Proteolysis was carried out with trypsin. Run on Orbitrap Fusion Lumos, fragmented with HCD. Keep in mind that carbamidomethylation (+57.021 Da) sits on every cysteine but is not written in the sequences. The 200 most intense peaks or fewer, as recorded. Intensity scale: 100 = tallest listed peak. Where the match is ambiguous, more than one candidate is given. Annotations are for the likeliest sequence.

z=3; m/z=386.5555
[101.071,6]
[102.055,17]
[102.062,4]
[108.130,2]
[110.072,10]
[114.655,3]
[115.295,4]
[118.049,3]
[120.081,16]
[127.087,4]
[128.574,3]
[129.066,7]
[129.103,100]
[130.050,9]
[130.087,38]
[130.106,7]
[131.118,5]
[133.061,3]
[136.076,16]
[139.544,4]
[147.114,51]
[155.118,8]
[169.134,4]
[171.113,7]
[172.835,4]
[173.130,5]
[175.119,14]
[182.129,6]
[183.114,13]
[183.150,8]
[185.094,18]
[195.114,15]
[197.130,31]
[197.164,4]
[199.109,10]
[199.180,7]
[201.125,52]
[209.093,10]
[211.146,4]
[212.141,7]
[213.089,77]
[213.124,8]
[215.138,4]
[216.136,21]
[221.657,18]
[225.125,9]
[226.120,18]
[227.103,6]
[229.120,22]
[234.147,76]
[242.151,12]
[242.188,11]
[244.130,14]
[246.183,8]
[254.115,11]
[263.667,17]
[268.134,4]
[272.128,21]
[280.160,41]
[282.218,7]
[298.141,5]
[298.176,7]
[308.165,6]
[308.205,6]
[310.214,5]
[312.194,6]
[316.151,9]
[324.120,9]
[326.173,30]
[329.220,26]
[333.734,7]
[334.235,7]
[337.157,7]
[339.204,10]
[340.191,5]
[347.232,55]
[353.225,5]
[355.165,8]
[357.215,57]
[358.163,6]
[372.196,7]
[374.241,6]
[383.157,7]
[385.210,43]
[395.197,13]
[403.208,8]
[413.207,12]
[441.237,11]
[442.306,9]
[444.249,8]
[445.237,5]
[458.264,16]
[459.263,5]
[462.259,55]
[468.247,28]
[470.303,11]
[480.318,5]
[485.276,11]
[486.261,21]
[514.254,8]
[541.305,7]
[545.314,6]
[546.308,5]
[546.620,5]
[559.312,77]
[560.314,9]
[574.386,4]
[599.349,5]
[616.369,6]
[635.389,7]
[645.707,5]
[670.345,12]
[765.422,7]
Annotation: 147.11 -> y1; 234.15 -> y2; 347.23 -> y3; 462.26 -> y4; 559.31 -> y5; 280.16 -> y5 2+; 242.19 -> b2; 357.22 -> b3; 470.30 -> b4; 599.35 -> b5; 129.10 -> y1-H2O; 130.09 -> y1-NH3; 216.14 -> y2-H2O; 444.25 -> y4-H2O; 445.24 -> y4-NH3; 541.31 -> y5-H2O; 670.35 -> y6-H2O; 339.20 -> b3-H2O; 340.19 -> b3-NH3; 329.22 -> a3; 442.31 -> a4; 298.14 -> internal-DLS-H2O; 316.15 -> internal-DLS; 326.17 -> internal-PDL; 358.16 -> internal-DIE; 413.21 -> internal-PDLS; 486.26 -> internal-KDIE; 102.06 -> imm E; 130.11 -> y1-H2O iso1; 560.31 -> y5 iso1
Candidate: IKDIEPDLSK
Certainty: 0.99
Chemical formula: C51H88N12O18; Monoisotopic mass: 1156.6340 Da; Precursor error: +9.2 ppm; Bonds covered: 8 of 9; Measured neutral mass: 1156.645 Da; Order not shown by the fragments: I1-K2